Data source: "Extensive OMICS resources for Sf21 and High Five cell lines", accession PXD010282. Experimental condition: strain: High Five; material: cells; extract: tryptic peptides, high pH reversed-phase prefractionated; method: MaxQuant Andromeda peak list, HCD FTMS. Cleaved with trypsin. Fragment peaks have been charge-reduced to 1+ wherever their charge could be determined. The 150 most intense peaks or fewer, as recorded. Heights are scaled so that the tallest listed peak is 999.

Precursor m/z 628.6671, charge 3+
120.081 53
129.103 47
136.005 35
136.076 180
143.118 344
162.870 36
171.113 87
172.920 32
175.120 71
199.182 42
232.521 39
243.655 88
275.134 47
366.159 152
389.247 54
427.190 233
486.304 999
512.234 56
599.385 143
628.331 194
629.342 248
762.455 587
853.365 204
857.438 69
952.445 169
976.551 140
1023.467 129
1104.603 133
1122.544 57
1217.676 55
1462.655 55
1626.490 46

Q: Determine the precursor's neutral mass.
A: Using (m/z − 1.00728) × 3, the mass is 1882.979 Da.

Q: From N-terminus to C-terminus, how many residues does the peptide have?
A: Peptide length = 16 residues.

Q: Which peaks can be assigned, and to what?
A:
mz,ion
136.076,immonium Y
143.118,a2
171.113,b2
175.120,y1
243.655,y4++
366.159,int(PMH)
389.247,y3
486.304,y4
512.234,b9++
599.385,y5
762.455,y6
857.438,y14++
976.551,y8
1023.467,b9
1104.603,y9
1122.544,b10
1217.676,y10

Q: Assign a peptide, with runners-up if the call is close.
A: AVPMHMLQDVYIPLTR
Estimated confidence: confident

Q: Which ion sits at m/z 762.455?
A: The peak at m/z 762.455 is the ion y6, which here means the last 6 residues (YIPLTR), charge 1+.

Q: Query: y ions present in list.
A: y1, y3, y4, y5, y6, y8, y9, y10 and y14.

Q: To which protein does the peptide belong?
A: Uncharacterized protein LOC113501333 (LOC113501333, A0A7E5WC01, Trichoplusia ni), residues 173 to 188.